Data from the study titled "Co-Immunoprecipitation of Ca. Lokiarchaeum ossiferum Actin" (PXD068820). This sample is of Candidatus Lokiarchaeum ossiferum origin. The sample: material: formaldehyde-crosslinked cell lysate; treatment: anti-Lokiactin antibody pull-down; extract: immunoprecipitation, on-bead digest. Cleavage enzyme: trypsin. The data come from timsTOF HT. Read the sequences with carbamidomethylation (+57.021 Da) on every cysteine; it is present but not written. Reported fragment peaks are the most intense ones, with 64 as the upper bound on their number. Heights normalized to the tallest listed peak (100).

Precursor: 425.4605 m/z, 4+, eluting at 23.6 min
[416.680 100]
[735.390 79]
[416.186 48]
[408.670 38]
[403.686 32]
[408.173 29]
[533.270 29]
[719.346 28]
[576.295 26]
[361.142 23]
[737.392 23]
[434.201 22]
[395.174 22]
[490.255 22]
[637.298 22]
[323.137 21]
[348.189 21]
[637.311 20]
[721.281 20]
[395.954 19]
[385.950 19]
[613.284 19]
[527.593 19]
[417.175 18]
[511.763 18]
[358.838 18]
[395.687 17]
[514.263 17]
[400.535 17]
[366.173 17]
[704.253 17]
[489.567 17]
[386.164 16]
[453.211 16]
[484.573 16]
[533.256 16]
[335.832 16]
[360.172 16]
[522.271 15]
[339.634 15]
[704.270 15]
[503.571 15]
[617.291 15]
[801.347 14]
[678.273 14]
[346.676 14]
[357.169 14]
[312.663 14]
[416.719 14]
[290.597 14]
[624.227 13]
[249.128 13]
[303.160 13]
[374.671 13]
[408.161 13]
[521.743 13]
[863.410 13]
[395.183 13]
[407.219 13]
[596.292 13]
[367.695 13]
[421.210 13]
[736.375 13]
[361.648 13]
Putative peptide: TEDRLHDLYHANSK (90%)
Modifications: none
Molecular formula: C72H111N23O25
Error: +0.4 ppm
Bond coverage: 5 of 13
Protein: Serine hydroxymethyltransferase (glyA, A0ABY6HW69)
Fragment annotation: y3 (348.189) | y6++ (360.172) | y7++ (416.719) | parent-NH3++++ (421.210) | b7++ (434.201) | y12+++ (490.255) | y13+++ (533.256) | y6 (719.346)